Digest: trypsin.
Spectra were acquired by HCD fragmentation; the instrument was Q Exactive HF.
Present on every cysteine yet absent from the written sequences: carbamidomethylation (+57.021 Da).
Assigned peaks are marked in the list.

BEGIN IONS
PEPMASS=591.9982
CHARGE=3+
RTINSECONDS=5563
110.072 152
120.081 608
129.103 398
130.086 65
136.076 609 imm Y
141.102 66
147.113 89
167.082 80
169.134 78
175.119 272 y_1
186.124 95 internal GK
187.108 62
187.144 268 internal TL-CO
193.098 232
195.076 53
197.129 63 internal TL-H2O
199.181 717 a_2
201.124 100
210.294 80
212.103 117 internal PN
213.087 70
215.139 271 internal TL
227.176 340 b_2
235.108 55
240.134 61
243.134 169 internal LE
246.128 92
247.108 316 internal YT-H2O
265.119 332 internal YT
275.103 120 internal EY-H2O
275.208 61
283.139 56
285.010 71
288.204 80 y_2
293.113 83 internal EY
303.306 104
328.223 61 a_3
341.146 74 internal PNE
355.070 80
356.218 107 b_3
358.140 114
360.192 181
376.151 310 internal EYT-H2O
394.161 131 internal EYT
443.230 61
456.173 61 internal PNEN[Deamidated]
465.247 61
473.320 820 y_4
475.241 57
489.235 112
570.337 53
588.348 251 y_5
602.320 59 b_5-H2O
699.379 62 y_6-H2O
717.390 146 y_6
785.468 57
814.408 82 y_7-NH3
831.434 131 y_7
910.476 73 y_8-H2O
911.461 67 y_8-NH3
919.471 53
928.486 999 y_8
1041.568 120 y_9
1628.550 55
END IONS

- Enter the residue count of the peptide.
  15 residues.

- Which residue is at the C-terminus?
  R, arginine.

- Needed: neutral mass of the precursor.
  Multiplying (m/z − 1.00728) by 3 gives a neutral mass of 1772.973 Da.

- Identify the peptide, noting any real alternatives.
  {"ILEYTLLPNEN[Deamidated]GKLR": "99%"}

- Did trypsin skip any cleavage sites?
  No cut occurred after K13, so the count is 1.

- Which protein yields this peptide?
  BPI fold-containing family B member 1 (Bpifb1, Q61114), residues 428 to 442.

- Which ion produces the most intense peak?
  m/z: 928.486 | Ion: y_8 | Description: the last 8 residues (PNENGKLR), charge 1+

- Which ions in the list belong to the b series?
  b2 and b3.